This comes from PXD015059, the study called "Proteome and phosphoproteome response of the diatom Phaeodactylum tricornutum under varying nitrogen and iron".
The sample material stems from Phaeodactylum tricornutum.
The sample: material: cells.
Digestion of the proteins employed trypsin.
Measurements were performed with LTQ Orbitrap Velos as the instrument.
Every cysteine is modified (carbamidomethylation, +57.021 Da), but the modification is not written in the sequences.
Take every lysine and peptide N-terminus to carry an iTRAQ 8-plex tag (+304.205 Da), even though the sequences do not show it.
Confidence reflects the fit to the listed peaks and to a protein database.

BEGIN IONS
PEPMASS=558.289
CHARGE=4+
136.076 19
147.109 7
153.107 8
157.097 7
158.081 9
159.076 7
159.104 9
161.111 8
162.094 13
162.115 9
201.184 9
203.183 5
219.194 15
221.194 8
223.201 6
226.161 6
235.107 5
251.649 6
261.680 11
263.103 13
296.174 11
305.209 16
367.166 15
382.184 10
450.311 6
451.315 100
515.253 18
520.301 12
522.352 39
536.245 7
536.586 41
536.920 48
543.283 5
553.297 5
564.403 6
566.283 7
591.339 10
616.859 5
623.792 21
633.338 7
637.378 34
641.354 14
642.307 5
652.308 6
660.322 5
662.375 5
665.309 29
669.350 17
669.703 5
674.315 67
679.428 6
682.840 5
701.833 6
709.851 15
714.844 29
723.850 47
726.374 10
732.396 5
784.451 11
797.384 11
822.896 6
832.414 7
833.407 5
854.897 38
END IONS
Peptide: SQAAM(ox)N(deam)AHNTVFDAK (uncertain) or SQAAM(ox)NAHN(deam)TVFDAK (uncertain)
The peaks do not settle the modification site.
Protein: Protein heat shock protein Hsp70 (HSP70A, B7FQ84)
Fragment matches for the leading candidate:
226.161 y1++
235.107 int FD-CO
261.680 y2++
263.103 int FD
305.209 intact tag
451.315 y1+
520.301 b2+
522.352 y2+
591.339 b3+
623.792 b9++
637.378 y3+
662.375 b4+
665.309 b10-H2O++
674.315 b10++
714.844 b11-H2O++
723.850 b11++
784.451 y4+
797.384 b12++
854.897 b13++